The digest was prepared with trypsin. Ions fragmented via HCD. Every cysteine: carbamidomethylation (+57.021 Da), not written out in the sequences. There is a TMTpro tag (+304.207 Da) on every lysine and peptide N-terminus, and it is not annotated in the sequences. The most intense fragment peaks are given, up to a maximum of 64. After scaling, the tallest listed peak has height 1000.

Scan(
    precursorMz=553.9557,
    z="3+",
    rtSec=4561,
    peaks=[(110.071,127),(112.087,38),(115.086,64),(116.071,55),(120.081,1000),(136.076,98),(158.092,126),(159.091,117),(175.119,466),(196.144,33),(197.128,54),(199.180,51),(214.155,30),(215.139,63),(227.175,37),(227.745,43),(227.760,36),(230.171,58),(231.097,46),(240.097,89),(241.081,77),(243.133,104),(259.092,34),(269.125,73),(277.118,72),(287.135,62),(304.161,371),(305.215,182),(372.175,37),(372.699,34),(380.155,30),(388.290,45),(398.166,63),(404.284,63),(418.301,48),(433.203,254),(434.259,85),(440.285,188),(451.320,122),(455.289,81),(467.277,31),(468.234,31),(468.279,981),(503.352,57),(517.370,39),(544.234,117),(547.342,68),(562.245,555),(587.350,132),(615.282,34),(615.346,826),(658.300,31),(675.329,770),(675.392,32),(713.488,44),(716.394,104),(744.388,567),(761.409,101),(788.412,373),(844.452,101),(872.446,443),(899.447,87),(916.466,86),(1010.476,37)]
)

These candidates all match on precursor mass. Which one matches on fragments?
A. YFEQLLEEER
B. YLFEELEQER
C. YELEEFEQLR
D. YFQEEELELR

Candidate A. In terms of matched b and y ions, the counts are 11 for A, 3 for B, 2 for C and 5 for D.

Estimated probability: 0.99
Ions assigned:
120.081,imm F
468.279,b1
615.346,b2
675.329,y5
744.388,b3
562.245,y4
175.119,y1
872.446,b4
788.412,y6
304.161,y2
433.203,y3
440.285,a1
305.215,cleaved tag
587.350,a2
158.092,y1-NH3
544.234,y4-H2O
243.133,LE internal
716.394,a3
844.452,a4
136.076,imm Y
899.447,y7-NH3
916.466,y7
241.081,EE-H2O internal
277.118,FE internal
215.139,LE-CO internal
287.135,y2-NH3
199.180,LL-CO internal
231.097,EE-CO internal
112.087,imm R-NH3
227.175,LL internal
372.175,LEE internal
259.092,EE internal
658.300,y5-NH3